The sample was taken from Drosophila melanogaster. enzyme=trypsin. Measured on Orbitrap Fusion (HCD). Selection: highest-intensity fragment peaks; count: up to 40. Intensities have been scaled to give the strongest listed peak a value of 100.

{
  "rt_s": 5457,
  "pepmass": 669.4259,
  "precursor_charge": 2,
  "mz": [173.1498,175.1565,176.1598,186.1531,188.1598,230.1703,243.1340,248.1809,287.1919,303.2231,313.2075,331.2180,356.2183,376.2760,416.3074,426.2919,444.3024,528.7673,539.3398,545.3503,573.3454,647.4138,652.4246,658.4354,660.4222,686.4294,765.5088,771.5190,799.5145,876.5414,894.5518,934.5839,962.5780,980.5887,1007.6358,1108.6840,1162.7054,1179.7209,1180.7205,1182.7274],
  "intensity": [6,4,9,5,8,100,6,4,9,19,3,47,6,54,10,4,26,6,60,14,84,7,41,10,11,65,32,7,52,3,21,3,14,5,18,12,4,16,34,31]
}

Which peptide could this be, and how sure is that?
(tmt)-TLELLYK(tmt), probability 99%

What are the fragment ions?
376.2760,y1 +K(tmt)
539.3398,y2 +Y
652.4246,y3 +L
765.5088,y4 +L
894.5518,y5 +E
1007.6358,y6 +L
331.2180,b1 +(tmt)-T
444.3024,b2 +L
573.3454,b3 +E
686.4294,b4 +L
799.5145,b5 +L
962.5780,b6 +Y
876.5414,y5-H2O
426.2919,b2-H2O
303.2231,a1
416.3074,a2
545.3503,a3
658.4354,a4
771.5190,a5
934.5839,a6
660.4222,parent-H2O++
243.1340,int. LE
356.2183,int. LEL
230.1703,tag ion

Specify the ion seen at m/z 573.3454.
The peak at m/z 573.3454 is b3: the first 3 residues (TLE), charge 1+.

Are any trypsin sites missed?
Missed cleavages: none.

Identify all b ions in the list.
b1, b2, b3, b4, b5 and b6.